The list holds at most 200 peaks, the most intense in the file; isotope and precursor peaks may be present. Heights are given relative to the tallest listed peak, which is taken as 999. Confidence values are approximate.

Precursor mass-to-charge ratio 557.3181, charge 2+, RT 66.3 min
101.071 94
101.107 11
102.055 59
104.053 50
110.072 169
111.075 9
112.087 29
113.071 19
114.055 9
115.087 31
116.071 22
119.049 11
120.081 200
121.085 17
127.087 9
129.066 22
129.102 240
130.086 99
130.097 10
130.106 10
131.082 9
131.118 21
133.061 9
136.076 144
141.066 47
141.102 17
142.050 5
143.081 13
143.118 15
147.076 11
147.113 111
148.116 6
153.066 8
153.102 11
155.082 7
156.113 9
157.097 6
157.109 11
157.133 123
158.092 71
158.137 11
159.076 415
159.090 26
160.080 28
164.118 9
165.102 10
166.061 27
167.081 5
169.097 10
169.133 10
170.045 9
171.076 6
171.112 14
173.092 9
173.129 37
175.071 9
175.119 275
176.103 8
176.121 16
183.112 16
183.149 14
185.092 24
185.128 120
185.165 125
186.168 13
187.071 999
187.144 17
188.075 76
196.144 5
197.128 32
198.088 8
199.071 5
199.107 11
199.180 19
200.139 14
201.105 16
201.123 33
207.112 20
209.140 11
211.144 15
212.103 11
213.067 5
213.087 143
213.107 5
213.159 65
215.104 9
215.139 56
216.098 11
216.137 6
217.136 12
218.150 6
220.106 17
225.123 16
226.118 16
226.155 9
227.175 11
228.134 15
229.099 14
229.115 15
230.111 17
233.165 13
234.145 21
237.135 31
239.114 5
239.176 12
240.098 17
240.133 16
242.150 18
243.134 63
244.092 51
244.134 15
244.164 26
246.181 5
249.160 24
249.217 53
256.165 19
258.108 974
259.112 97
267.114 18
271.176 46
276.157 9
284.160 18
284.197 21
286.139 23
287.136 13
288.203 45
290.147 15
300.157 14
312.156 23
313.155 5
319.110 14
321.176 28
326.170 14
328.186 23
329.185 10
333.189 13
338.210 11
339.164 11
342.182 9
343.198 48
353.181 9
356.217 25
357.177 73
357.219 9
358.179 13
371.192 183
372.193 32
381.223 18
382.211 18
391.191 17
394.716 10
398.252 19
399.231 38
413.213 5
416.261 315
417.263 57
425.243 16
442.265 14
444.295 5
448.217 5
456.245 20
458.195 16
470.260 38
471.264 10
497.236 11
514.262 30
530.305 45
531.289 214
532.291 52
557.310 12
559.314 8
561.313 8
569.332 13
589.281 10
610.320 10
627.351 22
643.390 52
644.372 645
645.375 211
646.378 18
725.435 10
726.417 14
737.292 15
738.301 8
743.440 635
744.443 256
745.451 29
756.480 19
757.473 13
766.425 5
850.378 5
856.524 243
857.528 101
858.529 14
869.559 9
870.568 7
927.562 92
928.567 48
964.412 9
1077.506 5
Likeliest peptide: DAALVLDQLR
Chance of being right: 0.99
Elemental formula: C48H84N14O16
Calculated monoisotopic mass: 1112.6190 Da
Share of listed intensity explained: 70%
Backbone bonds with an ion: 8 of 9
Species: Homo sapiens
Order not fixed by the main ion series: D1-A2
Fragment annotation: b2 (187.071), b3 (258.108), y5 (644.372), y6 (743.440), a2 (159.076), y3 (416.261), y1 (175.119), y6 isotope (744.443), y7 (856.524), y4 (531.289), y5 isotope (645.375), b4 (371.192), internal LV-CO (185.165), internal AL-CO (157.133), internal AL (185.128), y7 isotope (857.528), b3 isotope (259.112), Q immonium (101.071), y8 (927.562), b2 isotope (188.075), internal LDQ (357.177), y1-NH3 (158.092), internal LV (213.159), y3 isotope (417.263), y4 isotope (532.291), internal DQ (244.092), a4 (343.198), y8 isotope (928.567), y2-NH3 (271.176), y2 (288.203), b5 (470.260), y3-NH3 (399.231), b4 isotope (372.193), internal AA-CO (115.087), y4-NH3 (514.262), y6 2nd isotope (745.451), R-NH3 immonium (112.087), a2 isotope (160.080), internal VLD (328.186), y5-NH3 (627.351), internal ALV (284.197), internal VLDQ (456.245), y3-H2O (398.252), internal AAL (256.165), internal QL (242.150), y5 2nd isotope (646.378), b3-H2O (240.098), a3 (230.111), y1 isotope (176.121), y6-NH3 (726.417), y7 2nd isotope (858.529), a5 (442.265), internal LDQ isotope (358.179), internal LV-CO isotope (186.168), internal AA (143.081), internal DQ-CO (216.098), y1-H2O (157.109), internal AL-CO isotope (158.137), b5 isotope (471.264), y6-H2O (725.435), b4-H2O (353.181)
Likely co-fragmented peptide: ELLIIGGVAAR (2+), giving b2 (243.134), b3 (356.217), y6 (530.305), y7 (643.390), y9 (869.559)

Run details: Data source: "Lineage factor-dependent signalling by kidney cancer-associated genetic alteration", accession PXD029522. Derived from Homo sapiens. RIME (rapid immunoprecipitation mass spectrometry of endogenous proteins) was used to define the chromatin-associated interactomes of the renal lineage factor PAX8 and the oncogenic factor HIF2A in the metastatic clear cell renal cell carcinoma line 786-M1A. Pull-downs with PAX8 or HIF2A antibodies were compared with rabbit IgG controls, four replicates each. Sample conditions: material: cells; health: clear cell renal cell carcinoma; treatment: anti-HIF2A pull-down. Digested with trypsin. The mass spectrometer used was Q Exactive, with HCD as the fragmentation method.